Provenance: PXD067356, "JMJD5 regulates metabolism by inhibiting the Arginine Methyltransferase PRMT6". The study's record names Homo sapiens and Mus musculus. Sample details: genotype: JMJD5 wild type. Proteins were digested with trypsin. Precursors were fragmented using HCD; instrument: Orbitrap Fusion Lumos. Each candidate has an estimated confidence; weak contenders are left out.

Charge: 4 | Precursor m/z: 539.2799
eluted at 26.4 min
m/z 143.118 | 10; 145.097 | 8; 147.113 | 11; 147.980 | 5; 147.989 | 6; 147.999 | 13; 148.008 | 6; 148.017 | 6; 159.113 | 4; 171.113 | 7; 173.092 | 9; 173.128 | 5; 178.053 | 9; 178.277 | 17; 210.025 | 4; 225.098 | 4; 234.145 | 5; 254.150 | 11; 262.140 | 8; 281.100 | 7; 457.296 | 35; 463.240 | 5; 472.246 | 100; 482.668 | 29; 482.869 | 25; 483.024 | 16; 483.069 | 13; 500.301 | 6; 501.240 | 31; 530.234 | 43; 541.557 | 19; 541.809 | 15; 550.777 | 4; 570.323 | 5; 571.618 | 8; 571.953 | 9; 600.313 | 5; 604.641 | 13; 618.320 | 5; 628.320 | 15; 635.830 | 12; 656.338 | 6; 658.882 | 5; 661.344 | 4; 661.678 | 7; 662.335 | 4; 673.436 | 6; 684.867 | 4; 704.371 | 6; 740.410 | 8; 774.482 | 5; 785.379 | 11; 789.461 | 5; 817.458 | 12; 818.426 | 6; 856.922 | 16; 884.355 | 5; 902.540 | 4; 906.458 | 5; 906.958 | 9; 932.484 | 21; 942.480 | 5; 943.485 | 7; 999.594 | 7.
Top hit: ATVAVSEEHC[Carbamidomethyl]APGATSVRAIK
Chance of being right: 90%
Elemental formula: C90H152N28O31S; Bond coverage: 9 of 20; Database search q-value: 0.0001; Source protein: Uncharacterized protein KIAA1671 (KIAA1671, Q9BY89)
Marked peaks: a2 145.10; y1 147.11; b2 173.09; b3-H2O 254.15; y10++ 500.30; y16+++ 571.62; y16+++ isotope 571.95; y17+++ 604.64; y18+++ 628.32; y19+++ 661.34; y19+++ isotope 661.68; y6 673.44; y7 774.48; y16++ 856.92; y9 902.54; y17++ 906.46; y17++ isotope 906.96; y10 999.59